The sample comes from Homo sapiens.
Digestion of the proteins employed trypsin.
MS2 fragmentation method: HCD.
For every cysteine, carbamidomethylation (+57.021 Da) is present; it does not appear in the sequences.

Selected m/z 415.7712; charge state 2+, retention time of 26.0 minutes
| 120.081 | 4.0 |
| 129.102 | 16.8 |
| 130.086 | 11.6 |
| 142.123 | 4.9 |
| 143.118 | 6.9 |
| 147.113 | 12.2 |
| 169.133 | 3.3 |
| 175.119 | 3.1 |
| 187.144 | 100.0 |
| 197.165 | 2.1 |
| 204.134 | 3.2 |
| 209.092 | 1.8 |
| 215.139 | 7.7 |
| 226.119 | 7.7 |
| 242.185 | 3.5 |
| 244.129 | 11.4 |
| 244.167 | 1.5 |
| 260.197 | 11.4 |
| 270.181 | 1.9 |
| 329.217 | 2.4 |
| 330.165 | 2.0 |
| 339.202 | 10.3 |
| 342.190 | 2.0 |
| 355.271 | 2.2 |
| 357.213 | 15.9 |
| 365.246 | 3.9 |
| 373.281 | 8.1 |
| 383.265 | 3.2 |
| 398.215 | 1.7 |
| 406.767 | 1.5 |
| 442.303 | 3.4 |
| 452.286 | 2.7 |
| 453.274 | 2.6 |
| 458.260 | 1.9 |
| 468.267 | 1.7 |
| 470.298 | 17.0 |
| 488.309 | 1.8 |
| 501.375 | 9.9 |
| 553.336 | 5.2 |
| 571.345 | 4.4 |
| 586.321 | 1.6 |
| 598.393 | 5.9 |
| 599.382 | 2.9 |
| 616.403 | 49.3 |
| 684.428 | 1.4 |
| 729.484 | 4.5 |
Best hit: TIDKILK
Certainty: toss-up, 50%
Competing matches: TLDKLLK - toss-up, 50%
Leucine and isoleucine cannot be told apart here.
Neutral mass: 829.528 Da
What each peak is, assuming the first:
mz,ion
147.113,y1
260.197,y2
373.281,y3
501.375,y4
616.403,y5
729.484,y6
365.246,y6^2
215.139,b2
330.165,b3
458.260,b4
571.345,b5
684.428,b6
129.102,y1-H2O
130.086,y1-NH3
242.185,y2-H2O
355.271,y3-H2O
598.393,y5-H2O
599.382,y5-NH3
553.336,b5-H2O
187.144,a2
406.767,precursor-H2O^2
244.129,int DK
357.213,int IDK
470.298,int IDKI